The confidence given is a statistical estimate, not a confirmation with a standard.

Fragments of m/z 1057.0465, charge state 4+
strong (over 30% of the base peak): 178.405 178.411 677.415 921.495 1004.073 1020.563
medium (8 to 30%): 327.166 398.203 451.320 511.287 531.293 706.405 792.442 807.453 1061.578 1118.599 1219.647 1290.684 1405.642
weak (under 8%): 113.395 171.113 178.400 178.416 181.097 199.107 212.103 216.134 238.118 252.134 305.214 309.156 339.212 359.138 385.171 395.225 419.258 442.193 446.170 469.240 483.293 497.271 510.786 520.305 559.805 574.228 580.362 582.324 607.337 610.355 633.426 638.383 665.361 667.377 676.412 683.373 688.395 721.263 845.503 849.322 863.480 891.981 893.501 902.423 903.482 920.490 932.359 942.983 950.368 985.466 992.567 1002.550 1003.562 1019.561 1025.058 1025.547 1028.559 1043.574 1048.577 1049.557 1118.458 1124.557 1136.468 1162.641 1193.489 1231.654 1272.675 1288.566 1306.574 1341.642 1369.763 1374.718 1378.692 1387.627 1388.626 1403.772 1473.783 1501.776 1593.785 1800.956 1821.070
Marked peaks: [(171.113, "internal-GI"), (181.097, "internal-PT-H2O"), (199.107, "internal-PT"), (212.103, "internal-PN"), (305.214, "whole tag"), (309.156, "internal-PTQ-H2O"), (327.166, "internal-PTQ"), (339.212, "y3 2+"), (359.138, "internal-PNM[Oxidation]"), (385.171, "internal-PTAD"), (398.203, "internal-PTQA"), (419.258, "b1"), (446.170, "internal-PNM[Oxidation]S"), (451.320, "y1"), (511.287, "internal-PTQAI"), (520.305, "b2"), (531.293, "y7 2+"), (559.805, "y8 2+"), (574.228, "internal-PNM[Oxidation]SQ"), (580.362, "y2"), (582.324, "internal-PTQAIA"), (607.337, "b3"), (677.415, "y3"), (688.395, "b4-H2O"), (706.405, "b4"), (721.263, "internal-PNM[Oxidation]SQM[Oxidation]"), (792.442, "y4"), (807.453, "b5"), (863.480, "y5"), (891.981, "y15-H2O 2+"), (893.501, "a6"), (903.482, "b6-H2O"), (921.495, "b6"), (992.567, "a7"), (1002.550, "b7-H2O"), (1003.562, "b7-H2O 13C"), (1020.563, "b7"), (1043.574, "y7-H2O"), (1061.578, "y7"), (1118.599, "y8"), (1219.647, "y9"), (1231.654, "b9"), (1272.675, "y10-H2O"), (1290.684, "y10"), (1378.692, "b10"), (1403.772, "y11"), (1593.785, "b12"), (1800.956, "y15")]
Best candidate: [TMTpro]-NTSVTNVPNM[Oxidation]SQM[Oxidation]QTSVGIVPTQAIATGPTADPEK[TMTpro]
Estimated confidence: 99%
Alternative assignments: nothing close
Modifications: a TMTpro tag on the N-terminus, oxidation on M10, oxidation on M13 and a TMTpro tag on K35
Elemental formula: C166[13C]14H300N44[15N]4O63S2
Calculated monoisotopic mass: 4224.1539 Da
Error: +0.7 ppm
Explained intensity: 62%
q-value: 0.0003
Source protein: CREB-binding protein (CREBBP, Q92793)
Position in protein: 316-350
Measured neutral mass: 4224.157 Da
Residues whose order the peaks leave open: P8-N9, S11-Q12, M13-V20, P21-A24, P29-T30

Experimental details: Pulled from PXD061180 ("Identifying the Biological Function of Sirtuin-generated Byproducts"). organism=Homo sapiens. The sample: strain: HCT116; material: cell lysate; extract: soluble fraction after 48-58 °C heat gradient; multiplexed treatments: water control, O-acetyl-ADP-ribose, ADP-ribose, nicotinamide, NAD, AMP (1 mM each). Protease: trypsin. How were the spectra acquired? On Orbitrap Fusion Lumos, using HCD.